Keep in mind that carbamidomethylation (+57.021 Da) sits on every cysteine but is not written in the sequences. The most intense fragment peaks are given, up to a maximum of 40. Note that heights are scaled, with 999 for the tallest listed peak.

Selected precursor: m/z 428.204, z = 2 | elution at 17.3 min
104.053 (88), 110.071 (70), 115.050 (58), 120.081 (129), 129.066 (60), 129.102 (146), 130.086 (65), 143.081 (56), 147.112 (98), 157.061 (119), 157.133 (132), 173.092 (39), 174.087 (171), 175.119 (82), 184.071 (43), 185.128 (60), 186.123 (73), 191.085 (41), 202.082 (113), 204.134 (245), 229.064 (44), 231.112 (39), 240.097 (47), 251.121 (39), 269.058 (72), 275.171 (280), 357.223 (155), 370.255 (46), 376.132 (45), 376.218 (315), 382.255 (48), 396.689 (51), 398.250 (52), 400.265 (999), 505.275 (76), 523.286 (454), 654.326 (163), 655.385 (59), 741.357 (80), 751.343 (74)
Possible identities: {"NSMFTAGK": 0.99}
Modifications: none | Protein match: C-myc promoter-binding protein (DENND4A, Q7Z401) | Location: 1321-1328 | Observed mass: 854.393 Da
Ions assigned: 147.112 is y1, 204.134 is y2, 275.171 is y3, 376.218 is y4, 523.286 is y5, 654.326 is y6, 741.357 is y7, 202.082 is b2, 129.102 is y1-H2O, 130.086 is y1-NH3, 186.123 is y2-H2O, 505.275 is y5-H2O, 184.071 is b2-H2O, 174.087 is a2, 129.066 is int(AG), 173.092 is int(TA), 104.053 is immonium M, 120.081 is immonium F

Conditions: The specimen is from Homo sapiens. Conditions of this sample: strain: HEK293; material: cells; extract: total proteome; method: SILAC labelling; fraction: 03. Proteins were cut into peptides with trypsin. Fragmentation was carried out by HCD.